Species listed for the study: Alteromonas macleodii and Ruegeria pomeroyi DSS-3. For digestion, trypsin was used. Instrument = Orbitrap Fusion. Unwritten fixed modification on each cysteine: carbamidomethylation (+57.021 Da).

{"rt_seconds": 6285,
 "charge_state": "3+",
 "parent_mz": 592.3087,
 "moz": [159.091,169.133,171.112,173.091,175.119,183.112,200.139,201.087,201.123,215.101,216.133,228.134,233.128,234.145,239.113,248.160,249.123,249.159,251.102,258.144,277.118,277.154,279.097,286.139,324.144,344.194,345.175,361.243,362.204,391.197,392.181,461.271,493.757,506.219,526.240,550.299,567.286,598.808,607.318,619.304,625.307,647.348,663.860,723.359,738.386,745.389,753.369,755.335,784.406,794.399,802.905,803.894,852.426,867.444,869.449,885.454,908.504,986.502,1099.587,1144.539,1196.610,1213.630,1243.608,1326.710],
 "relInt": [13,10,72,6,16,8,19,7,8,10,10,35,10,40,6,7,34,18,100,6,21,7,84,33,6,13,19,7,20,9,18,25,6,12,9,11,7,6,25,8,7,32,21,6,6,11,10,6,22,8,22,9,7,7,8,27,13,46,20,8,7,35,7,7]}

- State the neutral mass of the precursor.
  1773.904 Da = 3 × (m/z − 1.00728).

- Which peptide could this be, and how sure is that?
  {"AVDYLNLTTHWVQSK": "very high"}

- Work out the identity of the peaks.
  234.145 y2 | 362.204 y3 | 461.271 y4 | 647.348 y5 | 784.406 y6 | 885.454 y7 | 986.502 y8 | 493.757 y8 2+ | 1099.587 y9 | 550.299 y9 2+ | 1213.630 y10 | 607.318 y10 2+ | 1326.710 y11 | 663.860 y11 2+ | 745.389 y12 2+ | 802.905 y13 2+ | 171.112 b2 | 286.139 b3 | 216.133 y2-H2O | 344.194 y3-H2O | 345.175 y3-NH3 | 173.091 y3-NH3 2+ | 867.444 y7-H2O | 1196.610 y10-NH3 | 598.808 y10-NH3 2+ | 794.399 y13-NH3 2+ | 258.144 a3 | 200.139 internal-LN-CO | 215.101 internal-VD | 228.134 internal-LN | 239.113 internal-TH | 249.159 internal-YL-CO | 251.102 internal-DY-CO | 277.154 internal-YL | 279.097 internal-DY | 324.144 internal-HW | 391.197 internal-YLN | 392.181 internal-DYL | 526.240 internal-TTHW | 159.091 W immonium

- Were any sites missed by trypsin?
  The peptide contains none.